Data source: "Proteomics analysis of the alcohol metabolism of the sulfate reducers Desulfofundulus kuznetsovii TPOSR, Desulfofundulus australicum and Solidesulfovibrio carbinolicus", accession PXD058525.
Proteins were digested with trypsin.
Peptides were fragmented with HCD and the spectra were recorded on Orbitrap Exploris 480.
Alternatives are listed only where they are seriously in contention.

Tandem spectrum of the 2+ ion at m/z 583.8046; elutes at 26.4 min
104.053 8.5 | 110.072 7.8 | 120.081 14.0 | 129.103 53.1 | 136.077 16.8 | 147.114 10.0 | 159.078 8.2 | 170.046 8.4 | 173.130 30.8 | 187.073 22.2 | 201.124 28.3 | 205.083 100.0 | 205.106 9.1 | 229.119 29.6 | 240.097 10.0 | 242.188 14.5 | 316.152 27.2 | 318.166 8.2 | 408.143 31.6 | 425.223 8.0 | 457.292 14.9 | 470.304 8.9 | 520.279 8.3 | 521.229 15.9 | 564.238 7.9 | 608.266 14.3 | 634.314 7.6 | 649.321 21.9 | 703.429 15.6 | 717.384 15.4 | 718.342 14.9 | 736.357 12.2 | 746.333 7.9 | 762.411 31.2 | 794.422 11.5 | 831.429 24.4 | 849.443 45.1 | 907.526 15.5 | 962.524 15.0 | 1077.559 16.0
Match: LKDYELSLDA
Certainty: 0.99
Other possibilities: none
Calculated mass: 1165.5867 Da | Protein match: ATP synthase subunit b (atpF, A0A4P6HQP9) | Precursor neutral mass: 1165.595 Da | Peptide ends: one end was not made by the enzyme | Residues the ladder does not order: L1-K2, D3-Y4
Marked peaks: 205.083 = y2; 318.166 = y3; 242.188 = b2; 520.279 = b4; 649.321 = b5; 762.411 = b6; 849.443 = b7; 425.223 = b7(2+); 962.524 = b8; 1077.559 = b9; 187.073 = y2-H2O; 831.429 = b7-H2O; 173.130 = int. LS-CO; 201.124 = int. LS; 229.119 = int. LD; 316.152 = int. SLD; 408.143 = int. DYE; 521.229 = int. DYEL; 136.077 = Y immonium